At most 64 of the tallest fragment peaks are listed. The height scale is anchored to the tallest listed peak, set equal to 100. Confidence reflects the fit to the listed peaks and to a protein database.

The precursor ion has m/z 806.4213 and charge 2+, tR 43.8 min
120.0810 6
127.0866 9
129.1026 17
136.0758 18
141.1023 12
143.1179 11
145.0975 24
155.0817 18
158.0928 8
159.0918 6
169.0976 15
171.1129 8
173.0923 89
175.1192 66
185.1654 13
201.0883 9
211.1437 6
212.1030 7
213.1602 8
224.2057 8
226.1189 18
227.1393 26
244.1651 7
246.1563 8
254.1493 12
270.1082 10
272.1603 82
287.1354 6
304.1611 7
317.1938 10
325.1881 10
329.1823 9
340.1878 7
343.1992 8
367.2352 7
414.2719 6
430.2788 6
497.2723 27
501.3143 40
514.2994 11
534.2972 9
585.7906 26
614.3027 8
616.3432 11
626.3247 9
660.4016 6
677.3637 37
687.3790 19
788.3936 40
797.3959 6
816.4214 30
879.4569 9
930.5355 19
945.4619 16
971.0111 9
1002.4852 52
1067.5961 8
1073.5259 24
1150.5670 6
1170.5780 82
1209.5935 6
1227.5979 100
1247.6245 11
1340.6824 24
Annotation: internal PA-CO 141.1023, internal AV-CO 143.1179, a2 145.0975, b2-H2O 155.0817, y1-NH3 158.0928, internal PA 169.0976, internal AV 171.1129, b2 173.0923, y1 175.1192, internal VL-CO 185.1654, internal EA 201.0883, internal VL 213.1602, internal GPA 226.1189, a3 244.1651, y2 246.1563, b3-H2O 254.1493, b3 272.1603, y3 317.1938, b4-H2O 367.2352, y4 430.2788, y5 501.3143, y12^2+ 585.7906, y13^2+ 614.3027, y6 616.3432, y7 687.3790, y8 816.4214, y9 945.4619, y10 1002.4852, y11 1073.5259, y12 1170.5780, y13-H2O 1209.5935, y13 1227.5979, y14 1340.6824
Leading candidate: TAVLGPAGEEADALAAR
Probability: 99%
Modified residues: none
Elemental formula: C68H114N20O25
Mass error: +1.0 ppm
Explained intensity: 70%
Bond coverage: 15 of 16
Order taken from the database: T1-A2

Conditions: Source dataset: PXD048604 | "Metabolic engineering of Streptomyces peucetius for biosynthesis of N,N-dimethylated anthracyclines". Sample from Streptomyces peucetius subsp. caesius. Proteolysis: trypsin. MS instrument: Q Exactive HF | fragmentation: HCD.